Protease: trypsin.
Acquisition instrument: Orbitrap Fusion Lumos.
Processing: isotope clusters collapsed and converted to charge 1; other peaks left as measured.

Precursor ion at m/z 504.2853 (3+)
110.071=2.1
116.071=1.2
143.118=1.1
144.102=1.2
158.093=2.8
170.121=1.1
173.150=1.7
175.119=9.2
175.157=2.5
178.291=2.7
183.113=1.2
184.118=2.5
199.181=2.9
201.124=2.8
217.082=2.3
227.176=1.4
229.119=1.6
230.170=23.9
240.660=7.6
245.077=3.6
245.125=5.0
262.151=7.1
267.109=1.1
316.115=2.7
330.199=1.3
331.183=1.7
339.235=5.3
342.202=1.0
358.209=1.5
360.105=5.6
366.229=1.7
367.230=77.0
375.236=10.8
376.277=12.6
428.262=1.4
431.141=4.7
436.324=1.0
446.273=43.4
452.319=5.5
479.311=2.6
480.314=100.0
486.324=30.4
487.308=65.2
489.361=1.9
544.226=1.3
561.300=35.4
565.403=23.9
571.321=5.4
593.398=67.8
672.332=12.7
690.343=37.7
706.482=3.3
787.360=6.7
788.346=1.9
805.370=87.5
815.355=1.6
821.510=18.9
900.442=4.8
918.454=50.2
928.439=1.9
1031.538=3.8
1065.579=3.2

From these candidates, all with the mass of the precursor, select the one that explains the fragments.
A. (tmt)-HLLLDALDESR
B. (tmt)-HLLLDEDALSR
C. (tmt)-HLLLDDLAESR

B, namely (tmt)-HLLLDEDALSR. Matched ions (b and y): 13 for A, 17 for B and 13 for C.

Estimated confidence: 99%
Matched peaks:
  175.119 y(1)
  262.151 y(2)
  375.236 y(3)
  446.273 y(4)
  561.300 y(5)
  690.343 y(6)
  805.370 y(7)
  918.454 y(8)
  1031.538 y(9)
  367.230 b(1)
  184.118 b(1)++
  480.314 b(2)
  240.660 b(2)++
  593.398 b(3)
  706.482 b(4)
  821.510 b(5)
  1065.579 b(7)
  158.093 y(1)-NH3
  245.125 y(2)-NH3
  358.209 y(3)-NH3
  428.262 y(4)-H2O
  672.332 y(6)-H2O
  787.360 y(7)-H2O
  788.346 y(7)-NH3
  900.442 y(8)-H2O
  339.235 a(1)
  452.319 a(2)
  565.403 a(3)
  183.113 internal-LS-H2O
  199.181 internal-LL-CO
  201.124 internal-LS
  217.082 internal-DE-CO
  227.176 internal-LL
  229.119 internal-LD
  245.077 internal-DE
  316.115 internal-EDA
  342.202 internal-LLD
  360.105 internal-DED
  431.141 internal-DEDA
  110.071 immonium H
  230.170 tag ion